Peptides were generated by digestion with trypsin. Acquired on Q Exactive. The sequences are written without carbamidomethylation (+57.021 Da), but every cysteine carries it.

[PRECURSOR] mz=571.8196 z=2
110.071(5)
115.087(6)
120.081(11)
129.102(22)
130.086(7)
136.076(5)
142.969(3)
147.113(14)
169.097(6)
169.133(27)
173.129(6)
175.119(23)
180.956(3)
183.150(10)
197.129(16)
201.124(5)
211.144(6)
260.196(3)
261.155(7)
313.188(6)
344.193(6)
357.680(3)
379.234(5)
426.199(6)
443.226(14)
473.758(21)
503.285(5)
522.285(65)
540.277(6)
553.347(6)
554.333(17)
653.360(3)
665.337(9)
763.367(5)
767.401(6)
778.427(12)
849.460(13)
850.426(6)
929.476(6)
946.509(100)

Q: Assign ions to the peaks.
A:
| m/z | ion |
|---|---|
| 175.119 | y1 +R |
| 665.337 | y5 |
| 778.427 | y6 +L |
| 849.460 | y7 +A |
| 946.509 | y8 +P |
| 473.758 | y8(2+) |
| 522.285 | y9(2+) +P |
| 197.129 | b2 +VP |
| 929.476 | y8-17 |
| 169.133 | a2 |
| 169.097 | PA internal |
| 379.234 | PPAL internal |
| 120.081 | imm(F) |

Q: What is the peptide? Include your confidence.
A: VPPALNQFTR
Certainty: 99%

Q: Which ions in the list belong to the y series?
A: y1, y5, y6, y7, y8 and y9.

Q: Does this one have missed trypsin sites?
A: The peptide contains none.

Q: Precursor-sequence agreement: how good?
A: Against the calculated m/z of 571.8195, the error is +0.2 ppm.